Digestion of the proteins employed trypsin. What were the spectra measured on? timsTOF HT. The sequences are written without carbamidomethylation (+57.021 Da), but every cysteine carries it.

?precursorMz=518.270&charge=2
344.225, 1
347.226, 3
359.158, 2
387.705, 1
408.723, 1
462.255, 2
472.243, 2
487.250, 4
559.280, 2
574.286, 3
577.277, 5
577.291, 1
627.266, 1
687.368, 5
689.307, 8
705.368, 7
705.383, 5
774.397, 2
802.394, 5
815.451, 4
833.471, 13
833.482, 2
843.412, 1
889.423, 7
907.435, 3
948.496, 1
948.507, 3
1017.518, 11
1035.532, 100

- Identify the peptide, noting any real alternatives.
  - SDKKDDLSK	99%

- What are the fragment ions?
  - y3, 347.23
- KDD internal, 359.16
- y7-NH3++, 408.72
- y4, 462.26
- DKKD internal, 487.25
- b5, 574.29
- y5, 577.28
- y6-H2O, 687.37
- b6, 689.31
- y6, 705.38
- a7, 774.40
- b7, 802.39
- y7-H2O, 815.45
- y7, 833.47
- b8, 889.42
- y8, 948.50
- prec, 1035.53

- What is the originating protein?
  T9SS C-terminal target domain-containing protein (D1632_11050, A0A3M7LD22), residues 162 to 170; the same sequence is also encoded elsewhere (other genes: 1).